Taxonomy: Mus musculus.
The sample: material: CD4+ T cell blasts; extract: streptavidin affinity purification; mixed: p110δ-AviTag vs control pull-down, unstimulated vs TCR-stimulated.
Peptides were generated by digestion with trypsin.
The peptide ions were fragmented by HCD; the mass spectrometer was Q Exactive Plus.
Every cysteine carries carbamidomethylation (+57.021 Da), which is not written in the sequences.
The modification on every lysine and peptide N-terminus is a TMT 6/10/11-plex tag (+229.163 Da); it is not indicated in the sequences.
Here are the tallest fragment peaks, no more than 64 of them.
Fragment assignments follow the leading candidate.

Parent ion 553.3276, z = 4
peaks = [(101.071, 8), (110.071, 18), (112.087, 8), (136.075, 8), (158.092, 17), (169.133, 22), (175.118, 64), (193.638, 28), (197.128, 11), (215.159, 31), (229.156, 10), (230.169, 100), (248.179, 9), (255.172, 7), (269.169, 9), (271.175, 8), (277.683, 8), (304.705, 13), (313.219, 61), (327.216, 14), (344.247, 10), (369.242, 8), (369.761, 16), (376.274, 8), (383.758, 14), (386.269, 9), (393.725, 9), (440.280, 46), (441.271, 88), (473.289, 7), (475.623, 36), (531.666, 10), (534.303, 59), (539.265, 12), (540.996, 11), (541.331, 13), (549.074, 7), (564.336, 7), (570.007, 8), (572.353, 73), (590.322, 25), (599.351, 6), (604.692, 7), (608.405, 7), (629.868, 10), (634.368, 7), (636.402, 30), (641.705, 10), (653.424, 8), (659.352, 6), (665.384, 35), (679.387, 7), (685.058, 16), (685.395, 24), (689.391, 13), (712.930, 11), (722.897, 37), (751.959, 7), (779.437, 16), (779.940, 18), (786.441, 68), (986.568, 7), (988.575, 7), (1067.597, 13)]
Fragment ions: 175.118 = y1; 590.322 = y5; 689.391 = y6; 786.441 = y7; 393.725 = y7^2; 572.353 = y8^2; 629.868 = y9^2; 665.384 = y10^2; 722.897 = y11^2; 779.437 = y12^2; 386.269 = b1; 193.638 = b1^2; 229.156 = b2^2; 277.683 = b3^2; 653.424 = b4; 327.216 = b4^2; 383.758 = b5^2; 441.271 = b6^2; 1067.597 = b8; 534.303 = b8^2; 712.930 = b9^2; 475.623 = b9^3; 540.996 = b11^3; 570.007 = b12^3; 641.705 = b14^3; 158.092 = y1-17; 271.175 = y2-17; 440.280 = b2-17; 269.169 = b3-17^2; 636.402 = b4-17; 549.074 = prec-17^4; 169.133 = internal PV-28; 197.128 = internal PV; 473.289 = internal DK; 659.352 = internal DADK; 101.071 = Imm-Q; 112.087 = Imm-R-17; 230.169 = cleaved tag; 541.331 = b11^3 13C; 779.940 = y12^2 13C
Top hit: RAPVIDADKPVSSQLR (99%)
Modifications: only the fixed ones
Elemental formula: C91[13C]8H170N26[15N]2O28
Monoisotopic mass: 2209.2948 Da
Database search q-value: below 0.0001
Taxon: Mus musculus
Neutral mass: 2209.281 Da
Order not fixed by the main ion series: S13-Q14